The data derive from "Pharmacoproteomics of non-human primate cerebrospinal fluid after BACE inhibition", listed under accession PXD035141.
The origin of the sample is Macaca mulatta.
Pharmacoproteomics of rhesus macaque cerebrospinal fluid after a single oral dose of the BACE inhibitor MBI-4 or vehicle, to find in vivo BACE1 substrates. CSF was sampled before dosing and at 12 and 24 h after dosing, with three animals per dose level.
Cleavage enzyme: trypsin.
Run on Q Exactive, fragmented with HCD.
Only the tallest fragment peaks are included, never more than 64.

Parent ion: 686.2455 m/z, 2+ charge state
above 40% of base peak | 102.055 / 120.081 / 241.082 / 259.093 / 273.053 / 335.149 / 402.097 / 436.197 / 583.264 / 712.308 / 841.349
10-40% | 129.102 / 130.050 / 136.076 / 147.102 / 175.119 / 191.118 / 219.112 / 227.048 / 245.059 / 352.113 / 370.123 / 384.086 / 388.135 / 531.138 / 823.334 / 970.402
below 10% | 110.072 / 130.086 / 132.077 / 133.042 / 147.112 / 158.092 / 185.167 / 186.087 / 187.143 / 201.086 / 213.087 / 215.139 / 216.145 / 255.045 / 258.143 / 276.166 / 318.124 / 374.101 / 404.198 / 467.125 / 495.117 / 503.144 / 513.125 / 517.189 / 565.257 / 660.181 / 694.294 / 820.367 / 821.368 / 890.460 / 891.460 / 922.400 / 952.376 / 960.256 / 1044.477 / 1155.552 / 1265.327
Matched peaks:
- 175.12: y1
- 335.15: y2
- 436.20: y3
- 583.26: y4
- 712.31: y5
- 841.35: y6
- 970.40: y7
- 273.05: b2
- 402.10: b3
- 531.14: b4
- 660.18: b5
- 158.09: y1-17
- 318.12: y2-17
- 565.26: y4-18
- 694.29: y5-18
- 823.33: y6-18
- 952.38: y7-18
- 255.05: b2-18
- 384.09: b3-18
- 513.13: b4-18
- 245.06: a2
- 374.10: a3
- 503.14: a4
- 241.08: EE-18 internal
- 259.09: EE internal
- 370.12: EEE-18 internal
- 388.14: EEE internal
- 102.06: Imm-E
- 120.08: Imm-F
- 133.04: Imm-C(cam)
Assignment: C[Pyro-carbamidomethyl]EEEEEFTC[Carbamidomethyl]R
Probability: 0.75
Precursor neutral mass: 1370.476 Da